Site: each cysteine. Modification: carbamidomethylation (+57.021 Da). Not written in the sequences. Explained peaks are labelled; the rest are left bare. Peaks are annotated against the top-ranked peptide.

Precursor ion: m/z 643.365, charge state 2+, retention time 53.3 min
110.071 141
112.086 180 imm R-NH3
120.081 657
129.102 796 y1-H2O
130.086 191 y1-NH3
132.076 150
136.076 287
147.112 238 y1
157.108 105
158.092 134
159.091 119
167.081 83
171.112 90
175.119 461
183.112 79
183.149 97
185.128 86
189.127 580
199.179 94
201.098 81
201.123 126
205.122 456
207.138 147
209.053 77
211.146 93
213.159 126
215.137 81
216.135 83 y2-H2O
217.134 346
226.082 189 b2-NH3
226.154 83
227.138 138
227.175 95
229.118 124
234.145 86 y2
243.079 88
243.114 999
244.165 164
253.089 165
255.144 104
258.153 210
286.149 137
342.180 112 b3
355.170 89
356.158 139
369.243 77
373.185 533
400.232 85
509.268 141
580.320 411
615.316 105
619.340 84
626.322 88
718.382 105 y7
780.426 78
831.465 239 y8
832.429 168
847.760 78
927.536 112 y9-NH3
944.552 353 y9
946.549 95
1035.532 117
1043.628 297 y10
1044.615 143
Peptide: NQVLLGRSSPSK
Confidence in the match: very strong, 99%
Modifications: none
Cleavages seen: 6 of 11
Observed mass: 1284.715 Da
Residues the ladder does not order: N1-Q2, G6-P10

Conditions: Recorded for this sample: run type: standard. Acquired with HCD fragmentation. The sample consists of synthetic peptides.